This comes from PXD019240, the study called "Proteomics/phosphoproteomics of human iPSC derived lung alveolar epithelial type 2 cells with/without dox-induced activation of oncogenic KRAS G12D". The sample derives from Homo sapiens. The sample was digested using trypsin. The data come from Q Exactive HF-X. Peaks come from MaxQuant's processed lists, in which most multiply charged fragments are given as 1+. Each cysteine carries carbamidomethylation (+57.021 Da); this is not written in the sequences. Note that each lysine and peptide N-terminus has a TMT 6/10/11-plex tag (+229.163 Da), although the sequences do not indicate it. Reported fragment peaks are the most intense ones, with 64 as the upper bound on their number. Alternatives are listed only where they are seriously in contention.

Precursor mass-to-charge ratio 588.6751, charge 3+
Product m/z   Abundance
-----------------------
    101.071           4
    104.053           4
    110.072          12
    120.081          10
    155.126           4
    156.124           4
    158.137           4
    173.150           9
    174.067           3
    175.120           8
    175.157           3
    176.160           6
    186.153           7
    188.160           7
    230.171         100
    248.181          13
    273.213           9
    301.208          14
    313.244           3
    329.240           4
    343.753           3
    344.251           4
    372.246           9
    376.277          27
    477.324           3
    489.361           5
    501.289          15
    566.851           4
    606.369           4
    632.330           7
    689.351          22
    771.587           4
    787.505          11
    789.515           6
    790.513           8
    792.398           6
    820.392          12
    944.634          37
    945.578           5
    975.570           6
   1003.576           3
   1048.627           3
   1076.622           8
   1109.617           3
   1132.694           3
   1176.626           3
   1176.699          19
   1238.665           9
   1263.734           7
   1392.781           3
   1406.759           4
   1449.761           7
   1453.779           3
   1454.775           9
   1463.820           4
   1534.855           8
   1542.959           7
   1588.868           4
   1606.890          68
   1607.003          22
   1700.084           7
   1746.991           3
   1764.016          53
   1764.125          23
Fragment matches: 104.05 (immonium M), 230.17 (cleaved tag), 273.21 (a1), 301.21 (b1), 344.25 (a2), 372.25 (b2), 376.28 (y1), 501.29 (b3), 566.85 (y6²⁺), 632.33 (b4), 689.35 (b5), 792.40 (a6), 820.39 (b6), 944.63 (y4), 1132.69 (y6), 1263.73 (y7), 1392.78 (y8), 1463.82 (y9), 1764.02 (precursor)
Putative IDs:
- AAEMGMPNKK	0.99
Share of listed intensity explained: 48% | Bond coverage: 7 of 9 | Protein's organism: Homo sapiens